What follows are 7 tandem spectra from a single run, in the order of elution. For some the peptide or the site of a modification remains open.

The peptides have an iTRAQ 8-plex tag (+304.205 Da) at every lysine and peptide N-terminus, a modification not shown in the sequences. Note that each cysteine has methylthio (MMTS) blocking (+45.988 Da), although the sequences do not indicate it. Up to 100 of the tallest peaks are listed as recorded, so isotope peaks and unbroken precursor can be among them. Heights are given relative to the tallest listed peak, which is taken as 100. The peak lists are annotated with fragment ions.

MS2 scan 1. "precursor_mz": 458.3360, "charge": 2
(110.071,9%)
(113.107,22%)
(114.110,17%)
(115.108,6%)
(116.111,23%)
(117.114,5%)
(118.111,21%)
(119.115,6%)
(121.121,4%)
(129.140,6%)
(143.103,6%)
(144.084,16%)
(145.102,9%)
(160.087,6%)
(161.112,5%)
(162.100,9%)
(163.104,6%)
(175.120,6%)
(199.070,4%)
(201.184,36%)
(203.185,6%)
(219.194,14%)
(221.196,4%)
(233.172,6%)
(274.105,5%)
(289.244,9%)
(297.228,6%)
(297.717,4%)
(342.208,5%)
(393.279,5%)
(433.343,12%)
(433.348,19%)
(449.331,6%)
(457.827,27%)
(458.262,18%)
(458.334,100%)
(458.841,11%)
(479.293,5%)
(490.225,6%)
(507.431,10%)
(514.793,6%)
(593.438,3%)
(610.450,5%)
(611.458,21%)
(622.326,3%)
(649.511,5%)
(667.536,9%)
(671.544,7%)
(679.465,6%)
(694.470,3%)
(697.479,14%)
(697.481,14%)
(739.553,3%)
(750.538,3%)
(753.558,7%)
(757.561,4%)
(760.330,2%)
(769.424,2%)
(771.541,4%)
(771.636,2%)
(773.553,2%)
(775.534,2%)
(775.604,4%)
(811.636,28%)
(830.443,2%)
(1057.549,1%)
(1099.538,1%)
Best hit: no peptide assigned

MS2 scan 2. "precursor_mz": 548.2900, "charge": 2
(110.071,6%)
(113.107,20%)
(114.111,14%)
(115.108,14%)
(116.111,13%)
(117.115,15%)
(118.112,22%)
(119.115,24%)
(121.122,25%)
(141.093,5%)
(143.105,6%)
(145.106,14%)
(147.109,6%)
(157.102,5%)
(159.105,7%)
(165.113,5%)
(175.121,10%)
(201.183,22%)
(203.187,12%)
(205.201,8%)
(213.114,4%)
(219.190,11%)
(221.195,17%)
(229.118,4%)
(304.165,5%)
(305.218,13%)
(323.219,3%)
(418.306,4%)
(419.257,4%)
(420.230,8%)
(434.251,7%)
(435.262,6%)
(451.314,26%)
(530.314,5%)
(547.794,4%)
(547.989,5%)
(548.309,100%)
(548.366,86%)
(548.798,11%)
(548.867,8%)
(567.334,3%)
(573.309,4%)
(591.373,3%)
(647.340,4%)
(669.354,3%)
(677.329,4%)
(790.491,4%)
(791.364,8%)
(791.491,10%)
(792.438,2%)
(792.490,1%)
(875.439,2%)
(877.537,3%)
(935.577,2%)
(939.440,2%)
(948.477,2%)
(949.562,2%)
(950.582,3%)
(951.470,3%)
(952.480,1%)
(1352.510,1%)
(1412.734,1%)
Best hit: no peptide assigned

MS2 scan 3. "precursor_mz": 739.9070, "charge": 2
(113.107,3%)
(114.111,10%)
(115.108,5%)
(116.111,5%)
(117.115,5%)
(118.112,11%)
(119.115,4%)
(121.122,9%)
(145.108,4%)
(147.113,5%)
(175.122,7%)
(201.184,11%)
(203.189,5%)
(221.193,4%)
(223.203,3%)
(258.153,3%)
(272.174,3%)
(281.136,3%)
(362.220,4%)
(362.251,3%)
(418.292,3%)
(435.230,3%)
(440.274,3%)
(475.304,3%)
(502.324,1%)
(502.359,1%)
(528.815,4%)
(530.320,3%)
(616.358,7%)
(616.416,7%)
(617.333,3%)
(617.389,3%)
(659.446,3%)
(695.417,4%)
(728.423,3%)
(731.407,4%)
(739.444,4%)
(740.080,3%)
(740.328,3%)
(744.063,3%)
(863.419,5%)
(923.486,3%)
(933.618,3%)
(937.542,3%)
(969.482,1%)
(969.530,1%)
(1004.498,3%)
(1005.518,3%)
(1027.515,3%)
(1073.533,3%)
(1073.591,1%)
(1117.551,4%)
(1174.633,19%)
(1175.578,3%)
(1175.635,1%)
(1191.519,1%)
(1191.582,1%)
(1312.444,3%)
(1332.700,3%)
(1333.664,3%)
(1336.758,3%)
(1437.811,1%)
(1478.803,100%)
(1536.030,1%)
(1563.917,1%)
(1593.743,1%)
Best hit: no reliable match

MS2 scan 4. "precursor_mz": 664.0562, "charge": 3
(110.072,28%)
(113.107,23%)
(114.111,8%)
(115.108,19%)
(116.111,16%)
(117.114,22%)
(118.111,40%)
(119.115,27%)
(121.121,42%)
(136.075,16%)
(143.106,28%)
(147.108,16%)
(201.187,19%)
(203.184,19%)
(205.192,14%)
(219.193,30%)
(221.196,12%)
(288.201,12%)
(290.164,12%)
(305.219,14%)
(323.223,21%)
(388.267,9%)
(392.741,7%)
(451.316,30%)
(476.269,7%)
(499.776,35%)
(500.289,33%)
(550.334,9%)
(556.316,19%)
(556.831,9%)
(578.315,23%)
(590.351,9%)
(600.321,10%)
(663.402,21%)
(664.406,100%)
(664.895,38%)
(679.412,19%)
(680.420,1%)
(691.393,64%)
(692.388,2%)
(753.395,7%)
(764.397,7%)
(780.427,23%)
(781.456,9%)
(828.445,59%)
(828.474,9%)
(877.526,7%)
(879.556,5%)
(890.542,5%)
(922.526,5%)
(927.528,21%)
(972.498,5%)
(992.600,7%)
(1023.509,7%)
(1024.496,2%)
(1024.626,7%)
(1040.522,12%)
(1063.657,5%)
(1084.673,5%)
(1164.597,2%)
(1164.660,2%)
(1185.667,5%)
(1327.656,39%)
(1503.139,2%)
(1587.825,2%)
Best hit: not identified

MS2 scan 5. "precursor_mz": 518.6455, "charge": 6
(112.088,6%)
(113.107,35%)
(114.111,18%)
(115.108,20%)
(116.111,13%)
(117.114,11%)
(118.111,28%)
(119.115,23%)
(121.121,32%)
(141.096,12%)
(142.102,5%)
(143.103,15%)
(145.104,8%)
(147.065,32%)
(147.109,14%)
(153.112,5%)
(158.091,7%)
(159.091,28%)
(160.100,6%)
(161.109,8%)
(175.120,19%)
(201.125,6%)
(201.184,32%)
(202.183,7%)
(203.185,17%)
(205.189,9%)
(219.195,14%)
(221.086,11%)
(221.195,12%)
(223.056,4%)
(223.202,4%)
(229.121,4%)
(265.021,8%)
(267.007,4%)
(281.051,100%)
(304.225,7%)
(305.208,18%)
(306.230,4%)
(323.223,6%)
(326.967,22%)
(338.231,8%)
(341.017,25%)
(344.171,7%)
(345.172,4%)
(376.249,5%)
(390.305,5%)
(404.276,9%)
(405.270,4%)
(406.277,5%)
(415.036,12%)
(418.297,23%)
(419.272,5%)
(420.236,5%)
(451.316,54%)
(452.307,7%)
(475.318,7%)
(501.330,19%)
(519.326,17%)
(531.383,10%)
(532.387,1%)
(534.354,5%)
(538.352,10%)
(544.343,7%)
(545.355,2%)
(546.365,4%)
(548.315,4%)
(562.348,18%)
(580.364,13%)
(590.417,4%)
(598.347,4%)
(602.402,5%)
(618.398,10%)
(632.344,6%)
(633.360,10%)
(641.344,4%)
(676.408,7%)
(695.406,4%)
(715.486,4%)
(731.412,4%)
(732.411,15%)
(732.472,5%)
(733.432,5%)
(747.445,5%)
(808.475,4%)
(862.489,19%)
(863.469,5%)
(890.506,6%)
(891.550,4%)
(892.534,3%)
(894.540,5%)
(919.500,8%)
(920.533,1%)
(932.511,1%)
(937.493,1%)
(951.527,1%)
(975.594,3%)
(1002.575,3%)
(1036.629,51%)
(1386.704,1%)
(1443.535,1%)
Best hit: no peptide assigned

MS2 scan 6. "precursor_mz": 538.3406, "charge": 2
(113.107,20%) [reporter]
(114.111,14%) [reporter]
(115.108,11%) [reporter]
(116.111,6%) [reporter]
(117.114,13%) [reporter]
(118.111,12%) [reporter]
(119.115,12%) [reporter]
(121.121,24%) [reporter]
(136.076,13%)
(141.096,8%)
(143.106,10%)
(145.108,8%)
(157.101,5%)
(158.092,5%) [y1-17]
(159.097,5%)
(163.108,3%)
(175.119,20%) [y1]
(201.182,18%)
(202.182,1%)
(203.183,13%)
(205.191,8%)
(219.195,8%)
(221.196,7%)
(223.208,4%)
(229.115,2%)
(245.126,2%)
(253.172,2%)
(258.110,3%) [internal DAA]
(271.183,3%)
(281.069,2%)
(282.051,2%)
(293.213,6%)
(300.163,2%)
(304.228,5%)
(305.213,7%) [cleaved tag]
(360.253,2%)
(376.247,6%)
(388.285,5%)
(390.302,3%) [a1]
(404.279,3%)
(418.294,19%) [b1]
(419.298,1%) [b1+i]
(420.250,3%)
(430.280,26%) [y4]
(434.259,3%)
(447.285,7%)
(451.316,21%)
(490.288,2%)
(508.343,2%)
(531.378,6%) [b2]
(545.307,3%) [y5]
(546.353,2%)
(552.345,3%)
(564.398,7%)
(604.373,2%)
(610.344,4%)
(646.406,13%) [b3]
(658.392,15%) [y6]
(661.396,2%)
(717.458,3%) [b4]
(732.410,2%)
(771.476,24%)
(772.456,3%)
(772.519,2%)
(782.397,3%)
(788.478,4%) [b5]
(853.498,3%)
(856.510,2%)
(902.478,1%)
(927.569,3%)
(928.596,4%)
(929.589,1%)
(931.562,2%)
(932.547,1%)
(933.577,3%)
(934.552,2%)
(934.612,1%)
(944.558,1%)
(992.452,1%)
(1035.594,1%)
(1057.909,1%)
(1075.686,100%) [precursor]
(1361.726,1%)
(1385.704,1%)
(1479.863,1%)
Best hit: IIDAALR
Confidence in the match: fairly confident, 85%
Could also be: another sequence or form, doubtful, 15%

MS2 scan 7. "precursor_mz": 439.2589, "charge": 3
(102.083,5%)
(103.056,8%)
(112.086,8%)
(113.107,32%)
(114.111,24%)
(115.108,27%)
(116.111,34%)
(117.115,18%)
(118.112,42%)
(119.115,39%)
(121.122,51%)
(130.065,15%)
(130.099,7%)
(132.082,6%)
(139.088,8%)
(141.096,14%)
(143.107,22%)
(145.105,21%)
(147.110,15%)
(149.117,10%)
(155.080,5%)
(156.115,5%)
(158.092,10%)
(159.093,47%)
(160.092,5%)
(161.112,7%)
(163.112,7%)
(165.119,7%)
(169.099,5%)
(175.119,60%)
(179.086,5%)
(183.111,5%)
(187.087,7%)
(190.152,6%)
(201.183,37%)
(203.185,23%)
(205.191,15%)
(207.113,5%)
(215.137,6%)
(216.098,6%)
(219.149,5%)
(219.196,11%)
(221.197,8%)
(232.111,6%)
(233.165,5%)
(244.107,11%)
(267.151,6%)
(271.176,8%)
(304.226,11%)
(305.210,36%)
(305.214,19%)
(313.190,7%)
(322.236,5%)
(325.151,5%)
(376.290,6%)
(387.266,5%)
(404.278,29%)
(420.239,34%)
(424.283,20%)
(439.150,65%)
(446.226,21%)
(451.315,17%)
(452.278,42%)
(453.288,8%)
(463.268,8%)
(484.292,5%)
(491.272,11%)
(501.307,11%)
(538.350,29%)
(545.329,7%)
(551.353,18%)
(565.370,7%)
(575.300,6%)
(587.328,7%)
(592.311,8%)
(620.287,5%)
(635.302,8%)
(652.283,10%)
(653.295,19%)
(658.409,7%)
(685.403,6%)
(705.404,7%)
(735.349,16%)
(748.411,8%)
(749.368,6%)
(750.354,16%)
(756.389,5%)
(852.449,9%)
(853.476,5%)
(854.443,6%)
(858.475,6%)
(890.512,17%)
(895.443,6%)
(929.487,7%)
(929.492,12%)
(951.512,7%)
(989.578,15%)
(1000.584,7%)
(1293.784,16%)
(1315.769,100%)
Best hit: unknown

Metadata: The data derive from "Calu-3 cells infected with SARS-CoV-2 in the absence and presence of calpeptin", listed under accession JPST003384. The biological material was derived from Homo sapiens. Cell lysate proteins digested and fractionated (apparently cation exchange, CEX fractions); 85 min LC gradient on a TripleTOF 5600. Experimental condition: strain: Calu-3; material: cells. The proteins were cleaved with trypsin. Instrument of acquisition: TripleTOF 5600.